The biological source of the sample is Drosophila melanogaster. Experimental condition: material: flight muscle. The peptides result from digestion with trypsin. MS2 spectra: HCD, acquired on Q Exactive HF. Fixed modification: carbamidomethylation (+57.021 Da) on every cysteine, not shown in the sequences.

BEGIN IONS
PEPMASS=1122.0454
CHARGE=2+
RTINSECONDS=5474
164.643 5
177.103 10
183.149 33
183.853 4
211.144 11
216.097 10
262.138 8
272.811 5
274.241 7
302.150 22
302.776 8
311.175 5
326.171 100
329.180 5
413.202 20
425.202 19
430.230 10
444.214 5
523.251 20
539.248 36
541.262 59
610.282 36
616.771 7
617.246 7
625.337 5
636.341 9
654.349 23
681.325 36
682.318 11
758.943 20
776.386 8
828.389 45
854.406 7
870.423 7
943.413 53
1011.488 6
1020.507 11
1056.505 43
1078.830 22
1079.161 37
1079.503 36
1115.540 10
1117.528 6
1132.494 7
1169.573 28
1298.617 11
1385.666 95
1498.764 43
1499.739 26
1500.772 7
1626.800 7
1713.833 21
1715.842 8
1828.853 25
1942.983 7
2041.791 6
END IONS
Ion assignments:
262.138: y2
425.202: y3
539.248: y4
610.282: y5
681.325: y6
828.389: y7
943.413: y8
1056.505: y9
1169.573: y10
1298.617: y11
1385.666: y12
1498.764: y13
1626.800: y14
1713.833: y15
1828.853: y16
302.150: b3
1011.488: y18-17^2+
177.103: a2
183.149: internal PL-28
211.144: internal PL
216.097: internal SQ
326.171: internal PLD
329.180: internal SQI
413.202: internal PLDS
541.262: internal PLDSQ
654.349: internal PLDSQI
Peptide call: GFPLDSQISELLDFAANYDK
Estimated confidence: almost certain
Calculated monoisotopic mass: 2242.0794 Da; Precursor mass error: -1.4 ppm; Intensity explained: 71%; Bonds covered: 16 of 19; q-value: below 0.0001; Source protein: La protein homolog (La, P40796); Position in protein: 155-174; Species: Drosophila melanogaster; Neutral mass: 2242.076 Da; Order not fixed by the main ion series: G1-P3, D19-K20